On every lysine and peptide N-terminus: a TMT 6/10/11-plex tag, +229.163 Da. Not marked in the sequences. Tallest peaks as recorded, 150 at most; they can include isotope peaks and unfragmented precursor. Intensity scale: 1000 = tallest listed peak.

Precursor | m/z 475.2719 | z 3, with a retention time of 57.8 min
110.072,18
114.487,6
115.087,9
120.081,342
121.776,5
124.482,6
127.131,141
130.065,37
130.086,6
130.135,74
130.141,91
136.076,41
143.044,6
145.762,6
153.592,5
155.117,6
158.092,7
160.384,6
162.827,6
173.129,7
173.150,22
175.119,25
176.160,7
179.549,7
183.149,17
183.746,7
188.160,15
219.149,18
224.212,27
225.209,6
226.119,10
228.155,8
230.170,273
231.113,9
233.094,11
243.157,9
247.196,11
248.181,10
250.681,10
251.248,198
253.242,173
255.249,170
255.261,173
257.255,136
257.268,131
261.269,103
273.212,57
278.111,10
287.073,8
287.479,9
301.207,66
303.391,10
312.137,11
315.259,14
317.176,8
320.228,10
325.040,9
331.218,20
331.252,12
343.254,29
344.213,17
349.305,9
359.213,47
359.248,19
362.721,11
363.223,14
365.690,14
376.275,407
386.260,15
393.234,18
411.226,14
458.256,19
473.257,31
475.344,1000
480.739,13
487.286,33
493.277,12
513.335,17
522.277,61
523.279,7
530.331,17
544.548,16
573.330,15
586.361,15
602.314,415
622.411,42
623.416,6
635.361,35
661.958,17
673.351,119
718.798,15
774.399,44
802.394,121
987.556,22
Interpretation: AWDAEFVK, 95%
PTMs: only the fixed ones; Chemical formula: C62[13C]8H104N12[15N]2O17; Backbone bonds with an ion: 6 of 7; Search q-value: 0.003; Source protein: SKP1-like protein (KIW84_024450, A0A9D4YHQ6); Taxon: Pisum sativum; Order not fixed by the main ion series: F6-V7
Peaks accounted for:
376.275  y1+
622.411  y3+
301.207  b1+
487.286  b2+
602.314  b3+
673.351  b4+
802.394  b5+
359.248  y1-NH3+
273.212  a1+
774.399  a5+
120.081  imm(F)
230.170  cleaved tag
127.131  reporter ion
130.135  reporter ion
130.141  reporter ion
623.416  y3+ isotope

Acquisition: The sample is from Lathyrus oleraceus subsp. oleraceus. Sample details: material: seed protein isolate. The proteins had been digested by trypsin. The spectra were recorded on Q Exactive.